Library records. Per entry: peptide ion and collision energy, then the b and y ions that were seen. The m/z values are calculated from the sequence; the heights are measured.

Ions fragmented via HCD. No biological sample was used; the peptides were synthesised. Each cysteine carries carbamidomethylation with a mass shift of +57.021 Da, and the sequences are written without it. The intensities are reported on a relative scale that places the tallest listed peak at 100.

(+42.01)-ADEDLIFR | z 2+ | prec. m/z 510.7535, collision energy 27
175.119, Intensität 25 y1
229.082, Intensität 29 b2
322.187, Intensität 83 y2
358.124, Intensität 11 b3
396.716, Intensität 3 y6++
435.271, Intensität 71 y3
454.230, Intensität 15 y7++
473.151, Intensität 40 b4
548.355, Intensität 49 y4
586.235, Intensität 28 b5
663.382, Intensität 100 y5
699.320, Intensität 5 b6
792.425, Intensität 25 y6
907.452, Intensität 36 y7

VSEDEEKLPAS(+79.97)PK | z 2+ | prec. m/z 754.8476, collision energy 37
147.113, Intensität 26 y1
187.108, Intensität 40 b2
244.166, Intensität 100 y2
316.150, Intensität 9 b3
411.164, Intensität 5 y3
431.177, Intensität 16 b4
560.220, Intensität 8 b5
579.254, Intensität 79 y5
597.276, Intensität 15 y10++
661.797, Intensität 10 y11++
689.262, Intensität 8 b6
692.338, Intensität 28 y6
705.313, Intensität 34 y12++
817.357, Intensität 10 b7
820.433, Intensität 12 y7
930.441, Intensität 46 b8
949.475, Intensität 12 y8
1078.518, Intensität 15 y9
1193.545, Intensität 8 y10

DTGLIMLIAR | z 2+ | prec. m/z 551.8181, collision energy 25
175.119, Intensität 4 y1
217.082, Intensität 19 b2
246.156, Intensität 11 y2
274.103, Intensität 34 b3
358.728, Intensität 3 y6++
359.240, Intensität 14 y3
387.187, Intensität 42 b4
472.324, Intensität 22 y4
500.271, Intensität 16 b5
603.365, Intensität 86 y5
631.312, Intensität 6 b6
716.449, Intensität 100 y6
744.396, Intensität 4 b7
829.533, Intensität 9 y7
857.480, Intensität 1 b8
886.554, Intensität 44 y8

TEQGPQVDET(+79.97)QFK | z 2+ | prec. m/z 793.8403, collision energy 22
147.113, Intensität 5 y1
231.098, Intensität 15 b2
294.181, Intensität 6 y2
359.156, Intensität 26 b3
416.178, Intensität 17 b4
586.255, Intensität 8 y9++
603.254, Intensität 8 y4
678.795, Intensität 100 y11++
732.296, Intensität 6 y5
740.357, Intensität 15 b7
847.323, Intensität 30 y6
946.392, Intensität 11 y7
984.427, Intensität 5 b9
1171.503, Intensität 24 y9
1228.525, Intensität 47 y10

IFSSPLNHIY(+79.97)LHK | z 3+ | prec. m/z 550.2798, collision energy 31
147.113, Intensität 18 y1
261.160, Intensität 21 b2
284.172, Intensität 8 y2
445.718, Intensität 3 y6++
607.808, Intensität 100 y9++
640.285, Intensität 16 y4
651.324, Intensität 29 y10++
694.840, Intensität 95 y11++
753.370, Intensität 19 y5
768.374, Intensität 55 y12++
890.428, Intensität 17 y6
1004.471, Intensität 16 y7
1117.555, Intensität 3 y8
1214.608, Intensität 4 y9
1252.576, Intensität 3 b10

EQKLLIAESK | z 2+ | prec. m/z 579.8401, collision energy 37
147.113, Intensität 29 y1
234.145, Intensität 100 y2
258.108, Intensität 12 b2
363.187, Intensität 20 y3
386.203, Intensität 2 b3
434.225, Intensität 65 y4
451.289, Intensität 6 y8++
463.271, Intensität 19 b8++
499.287, Intensität 11 b4
547.309, Intensität 38 y5
612.372, Intensität 4 b5
660.393, Intensität 44 y6
773.477, Intensität 30 y7
901.572, Intensität 16 y8

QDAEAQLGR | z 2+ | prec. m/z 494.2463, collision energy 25
232.140, Intensität 43 y2
244.093, Intensität 24 b2
315.130, Intensität 10 b3
345.224, Intensität 48 y3
372.704, Intensität 5 y7++
444.173, Intensität 5 b4
473.283, Intensität 57 y4
544.320, Intensität 100 y5
673.363, Intensität 33 y6
744.400, Intensität 48 y7
859.427, Intensität 19 y8

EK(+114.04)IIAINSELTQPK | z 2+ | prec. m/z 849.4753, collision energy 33
147.113, Intensität 15 y1
244.166, Intensität 48 y2
372.188, Intensität 41 b2
473.272, Intensität 19 y4
485.272, Intensität 49 b3
586.356, Intensität 19 y5
598.356, Intensität 10 b4
669.393, Intensität 8 b5
715.398, Intensität 7 y6
802.430, Intensität 14 y7
916.473, Intensität 56 y8
1029.557, Intensität 61 y9
1100.595, Intensität 96 y10
1213.679, Intensität 100 y11
1326.763, Intensität 49 y12

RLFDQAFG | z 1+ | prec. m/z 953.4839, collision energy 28
270.192, Intensität 2 b2
417.261, Intensität 2 b3
532.288, Intensität 100 b4
660.346, Intensität 5 b5
731.383, Intensität 3 b6
878.452, Intensität 6 b7

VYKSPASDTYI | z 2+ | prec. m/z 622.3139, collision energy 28
132.102, Intensität 34 y1
263.139, Intensität 26 b2
295.165, Intensität 74 y2
391.234, Intensität 9 b3
396.213, Intensität 3 y3
424.711, Intensität 12 b8++
475.235, Intensität 37 b9++
478.266, Intensität 21 b4
556.767, Intensität 5 b10++
575.319, Intensität 3 b5
646.356, Intensität 11 b6
669.309, Intensität 16 y6
733.388, Intensität 5 b7
766.362, Intensität 18 y7
848.415, Intensität 27 b8
853.394, Intensität 12 y8
949.463, Intensität 100 b9
981.489, Intensität 49 y9
1112.526, Intensität 33 b10
1144.552, Intensität 19 y10

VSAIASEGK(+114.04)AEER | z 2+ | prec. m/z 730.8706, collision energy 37
175.119, Intensität 12 y1
187.108, Intensität 8 b2
258.145, Intensität 16 b3
304.162, Intensität 14 y2
371.229, Intensität 4 b4
402.204, Intensität 1 y6++
433.204, Intensität 5 y3
504.241, Intensität 12 y4
510.241, Intensität 3 y8++
545.760, Intensität 3 y9++
602.302, Intensität 1 y10++
746.379, Intensität 6 y5
803.401, Intensität 38 y6
932.443, Intensität 20 y7
1019.475, Intensität 73 y8
1090.512, Intensität 100 y9
1203.596, Intensität 13 y10
1274.634, Intensität 8 y11
1361.666, Intensität 4 y12

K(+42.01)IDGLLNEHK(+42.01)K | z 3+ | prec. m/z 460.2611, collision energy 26
147.113, Intensität 4 y1
227.642, Intensität 3 y3++
284.197, Intensität 12 b2
317.218, Intensität 9 y2
349.185, Intensität 6 y5++
399.224, Intensität 8 b3
405.727, Intensität 12 y6++
454.277, Intensität 14 y3
456.245, Intensität 13 b4
462.269, Intensität 5 y7++
490.780, Intensität 22 y8++
548.293, Intensität 100 y9++
569.329, Intensität 14 b5
583.320, Intensität 10 y4
604.835, Intensität 25 y10++
682.413, Intensität 2 b6
697.363, Intensität 34 y5
796.456, Intensität 1 b7
810.447, Intensität 16 y6
980.552, Intensität 2 y8
1095.579, Intensität 2 y9

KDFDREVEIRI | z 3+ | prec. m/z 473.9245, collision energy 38
132.102, Intensität 5 y1
244.129, Intensität 2 b2
288.203, Intensität 59 y2
401.287, Intensität 46 y3
457.775, Intensität 26 y7++
506.225, Intensität 3 b4
515.288, Intensität 8 y8++
530.330, Intensität 15 y4
566.785, Intensität 2 b9++
588.822, Intensität 60 y9++
629.398, Intensität 12 y5
646.336, Intensität 100 y10++
758.441, Intensität 11 y6